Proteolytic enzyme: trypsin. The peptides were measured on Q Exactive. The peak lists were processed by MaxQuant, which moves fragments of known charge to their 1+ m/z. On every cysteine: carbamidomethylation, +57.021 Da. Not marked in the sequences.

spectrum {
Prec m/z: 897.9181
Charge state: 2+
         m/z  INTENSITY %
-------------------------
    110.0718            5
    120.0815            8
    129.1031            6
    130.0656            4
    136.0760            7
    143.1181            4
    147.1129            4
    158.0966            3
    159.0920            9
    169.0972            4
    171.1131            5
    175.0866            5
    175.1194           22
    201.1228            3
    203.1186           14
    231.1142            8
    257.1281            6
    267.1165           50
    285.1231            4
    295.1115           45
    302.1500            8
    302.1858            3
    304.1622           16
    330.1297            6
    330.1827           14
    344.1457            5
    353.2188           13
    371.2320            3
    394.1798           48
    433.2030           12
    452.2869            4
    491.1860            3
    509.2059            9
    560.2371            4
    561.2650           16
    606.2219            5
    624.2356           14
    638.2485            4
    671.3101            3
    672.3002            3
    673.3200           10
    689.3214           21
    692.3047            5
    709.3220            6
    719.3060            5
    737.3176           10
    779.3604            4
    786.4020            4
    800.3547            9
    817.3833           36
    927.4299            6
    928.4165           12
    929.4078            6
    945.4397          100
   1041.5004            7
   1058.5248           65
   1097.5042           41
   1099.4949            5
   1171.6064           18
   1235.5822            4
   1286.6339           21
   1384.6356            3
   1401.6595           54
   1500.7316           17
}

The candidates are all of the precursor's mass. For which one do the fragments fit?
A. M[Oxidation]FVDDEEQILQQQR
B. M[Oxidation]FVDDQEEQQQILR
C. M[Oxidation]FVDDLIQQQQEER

C

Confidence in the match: firm
Identified fragments: 945.4397 (y7) | 1058.5248 (y8) | 1401.6595 (y11) | 267.1165 (a2) | 394.1798 (b3) | 295.1115 (b2) | 817.3833 (y6) | 175.1194 (y1) | 689.3214 (y5) | 1286.6339 (y10) | 1171.6064 (y9) | 1500.7316 (y12) | 561.2650 (y4) | 304.1622 (y2) | 330.1827 (b3-CH4SO) | 624.2356 (b5) | 928.4165 (y7-NH3) | 433.2030 (y3) | 737.3176 (b6) | 673.3200 (b6-CH4SO) | 509.2059 (b4) | 800.3547 (y6-NH3) | 231.1142 (b2-CH4SO) | 120.0815 (immonium F) | 1041.5004 (y8-NH3) | 927.4299 (y7-H2O) | 330.1297 (int. VDD) | 709.3220 (a6) | 719.3060 (b6-H2O) | 344.1457 (int. DDL) | 606.2219 (b5-H2O) | 786.4020 (b7-CH4SO) | 560.2371 (b5-CH4SO) | 672.3002 (y5-NH3) | 671.3101 (y5-H2O) | 1384.6356 (y11-NH3)